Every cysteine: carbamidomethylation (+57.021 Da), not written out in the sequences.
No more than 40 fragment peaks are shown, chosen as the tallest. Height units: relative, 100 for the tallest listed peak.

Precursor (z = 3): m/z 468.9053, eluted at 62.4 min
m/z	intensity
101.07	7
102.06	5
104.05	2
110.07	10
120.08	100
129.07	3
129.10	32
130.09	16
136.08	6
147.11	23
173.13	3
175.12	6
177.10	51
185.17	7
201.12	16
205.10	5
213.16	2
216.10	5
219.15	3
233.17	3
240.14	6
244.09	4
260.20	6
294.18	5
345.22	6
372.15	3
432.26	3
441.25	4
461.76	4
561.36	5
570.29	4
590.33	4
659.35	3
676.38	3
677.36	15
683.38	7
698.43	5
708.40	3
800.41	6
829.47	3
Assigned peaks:
- y1, 147.11
- y2, 260.20
- y5, 561.36
- y6, 698.43
- y7, 829.47
- b2, 205.10
- y1-H2O, 129.10
- y1-NH3, 130.09
- a2, 177.10
- internal NE-CO, 216.10
- internal NE, 244.09
- internal NEQ, 372.15
- Q immonium, 101.07
- E immonium, 102.06
- M immonium, 104.05
- H immonium, 110.07
- F immonium, 120.08
ID: GFNEQMHSTLLK 0.99
PTMs: none
Molecular formula: C61H97N17O19S
Calculated monoisotopic mass: 1403.6867 Da
Mass error: +5.2 ppm
Share of listed intensity explained: 70%
Bonds covered: 6 of 11
From protein: Mitochondrial 15S rRNA processing factor CCM1 (PPR4, A0A1D8PN34)
Position in protein: 578-589
Taxon: Candida albicans
Residues the ladder does not order: G1-F2, N3-Q5, S8-L10

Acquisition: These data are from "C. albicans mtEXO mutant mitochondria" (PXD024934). Derived from Candida albicans. Conditions of this sample: material: isolated mitochondria; extract: FASP trypsin digest. Protein cleavage by trypsin. Which instrument and fragmentation? LTQ Orbitrap Elite and HCD.